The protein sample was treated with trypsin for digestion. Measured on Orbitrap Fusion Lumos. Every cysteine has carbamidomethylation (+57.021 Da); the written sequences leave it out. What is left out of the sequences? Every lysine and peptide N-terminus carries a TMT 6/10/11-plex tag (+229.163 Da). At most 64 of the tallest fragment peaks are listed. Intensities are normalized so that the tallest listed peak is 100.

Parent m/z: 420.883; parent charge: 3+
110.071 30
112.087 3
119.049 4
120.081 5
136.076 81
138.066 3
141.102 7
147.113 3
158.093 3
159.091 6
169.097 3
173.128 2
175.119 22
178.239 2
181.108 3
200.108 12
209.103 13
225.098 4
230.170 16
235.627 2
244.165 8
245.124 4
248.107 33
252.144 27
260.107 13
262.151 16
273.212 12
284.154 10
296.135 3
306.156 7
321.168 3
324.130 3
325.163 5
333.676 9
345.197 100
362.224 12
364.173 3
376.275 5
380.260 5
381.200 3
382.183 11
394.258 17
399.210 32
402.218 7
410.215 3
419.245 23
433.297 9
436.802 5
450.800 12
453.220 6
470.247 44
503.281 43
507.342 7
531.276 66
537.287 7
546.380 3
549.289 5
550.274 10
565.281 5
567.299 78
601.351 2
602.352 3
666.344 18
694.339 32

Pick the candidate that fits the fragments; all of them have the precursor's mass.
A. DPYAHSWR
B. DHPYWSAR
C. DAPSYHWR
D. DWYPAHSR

D, namely DWYPAHSR. Match counts for b and y ions: 2 for A, 2 for B, 2 for C and 11 for D.

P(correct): 0.99
Fragment ions: 110.071: imm H, 112.087: imm R-NH3, 136.076: imm Y, 141.102: internal PA-CO, 158.093: y1-NH3, 159.091: imm W, 169.097: internal PA, 175.119: y1, 181.108: internal AH-CO, 200.108: y3++, 209.103: internal AH, 225.098: internal HS, 230.170: whole tag, 235.627: y4++, 245.124: y2-NH3, 262.151: y2, 284.154: y5++, 296.135: internal AHS, 306.156: internal PAH, 345.197: b1, 381.200: y3-H2O, 382.183: y3-NH3, 399.210: y3, 453.220: y4-NH3, 470.247: y4, 503.281: a2, 531.276: b2, 549.289: y5-H2O, 550.274: y5-NH3, 567.299: y5, 666.344: a3, 694.339: b3